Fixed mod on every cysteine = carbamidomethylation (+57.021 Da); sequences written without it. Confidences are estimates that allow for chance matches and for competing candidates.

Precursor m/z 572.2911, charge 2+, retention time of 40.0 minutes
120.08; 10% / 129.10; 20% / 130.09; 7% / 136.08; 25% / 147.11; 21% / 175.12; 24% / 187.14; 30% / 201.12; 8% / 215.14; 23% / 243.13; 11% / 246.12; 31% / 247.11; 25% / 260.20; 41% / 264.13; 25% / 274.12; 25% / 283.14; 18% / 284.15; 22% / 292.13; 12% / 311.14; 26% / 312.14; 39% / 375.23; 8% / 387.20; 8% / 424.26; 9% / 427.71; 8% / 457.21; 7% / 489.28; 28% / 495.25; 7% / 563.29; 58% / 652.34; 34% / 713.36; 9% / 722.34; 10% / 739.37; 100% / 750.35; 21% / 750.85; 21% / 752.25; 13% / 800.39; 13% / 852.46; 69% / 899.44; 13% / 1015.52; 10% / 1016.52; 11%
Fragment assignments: 175.12 y1 +R, 375.23 y3 +SL, 489.28 y4 +N, 652.34 y5 +Y, 739.37 y6 +S, 852.46 y7 +L, 1015.52 y8 +Y, 292.13 b2 +QY, 722.34 y6-NH3, 274.12 b2-H2O, 387.20 b3-H2O, 264.13 a2, 563.29 parent-H2O++, 201.12 internal LS, 136.08 Y immonium, 1016.52 y8 isotope
Match: QYLSYNSLR 99%
Elemental formula: C51H78N14O16
Theoretical neutral mass: 1142.5720 Da
Precursor mass error: -3.8 ppm
Intensity explained: 50%
Cleavages seen: 7 of 8
Precursor neutral mass: 1142.568 Da

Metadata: This sample is of Homo sapiens origin. The spectra were recorded with HCD fragmentation.